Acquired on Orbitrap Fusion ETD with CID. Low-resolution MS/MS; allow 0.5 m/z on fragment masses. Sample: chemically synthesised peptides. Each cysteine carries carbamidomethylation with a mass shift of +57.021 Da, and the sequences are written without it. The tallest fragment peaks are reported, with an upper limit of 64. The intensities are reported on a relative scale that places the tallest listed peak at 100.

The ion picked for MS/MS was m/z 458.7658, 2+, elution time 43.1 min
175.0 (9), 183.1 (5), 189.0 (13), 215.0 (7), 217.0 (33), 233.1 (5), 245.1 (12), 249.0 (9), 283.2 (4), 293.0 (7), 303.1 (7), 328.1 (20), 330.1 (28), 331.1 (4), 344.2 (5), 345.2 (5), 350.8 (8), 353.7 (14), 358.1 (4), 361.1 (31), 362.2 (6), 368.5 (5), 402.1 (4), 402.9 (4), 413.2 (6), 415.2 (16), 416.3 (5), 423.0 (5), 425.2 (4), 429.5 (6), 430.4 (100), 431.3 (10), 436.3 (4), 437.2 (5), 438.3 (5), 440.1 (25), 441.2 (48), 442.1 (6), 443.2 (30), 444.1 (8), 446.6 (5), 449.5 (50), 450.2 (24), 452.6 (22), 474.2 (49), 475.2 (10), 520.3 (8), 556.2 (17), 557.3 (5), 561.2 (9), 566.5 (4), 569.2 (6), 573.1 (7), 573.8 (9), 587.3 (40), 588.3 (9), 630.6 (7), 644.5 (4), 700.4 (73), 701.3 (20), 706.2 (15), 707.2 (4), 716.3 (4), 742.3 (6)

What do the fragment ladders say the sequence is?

Precursor: m/z 458.7658; charge: 2+; neutral mass: 915.517 Da.

Stepping through the y ions from the C-terminus, beginning from water plus a proton (19.018):
y1 175.0: +156.0 = R
y2 361.1: +186.1 = W
y3 474.2: +113.1 = L/I
y4 587.3: +113.1 = L/I
y5 700.4: +113.1 = L/I
From the end of the y ladder to the whole peptide (MH+): 216.1 = perhaps D + T, or E + S (order unknown)

b series, reading in from the N-terminus, initial value a proton (1.007):
b2 217.0: +216.0 = perhaps D + T, or E + S (order unknown)
b3 330.1: +113.1 = L/I
b4 443.2: +113.1 = L/I
b5 556.2: +113.0 = L/I
b6 742.3: +186.1 = W
Subtracting water and the last b ion from MH+: 156.2 = R

Combined: {216.0}LLLWR. These steps give only the mass of each gap. L = Leu or Ile.

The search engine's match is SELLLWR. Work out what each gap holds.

216.0: SE, 216.075 by calculation
Total: 915.518 Da calculated, 915.517 Da from the precursor.

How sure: very strong
Peak annotations:
* 175.0 = y1
* 189.0 = a2
* 217.0 = b2
* 330.1 = b3
* 344.2 = y2-NH3
* 361.1 = y2
* 362.2 = y2 13C
* 415.2 = y6^2+ or a4
* 425.2 = b4-H2O
* 443.2 = b4
* 444.1 = b4 13C
* 449.5 = prec-H2O^2+
* 474.2 = y3
* 475.2 = y3 13C
* 556.2 = b5
* 557.3 = b5 13C
* 587.3 = y4
* 588.3 = y4 13C
* 700.4 = y5
* 701.3 = y5 13C
* 742.3 = b6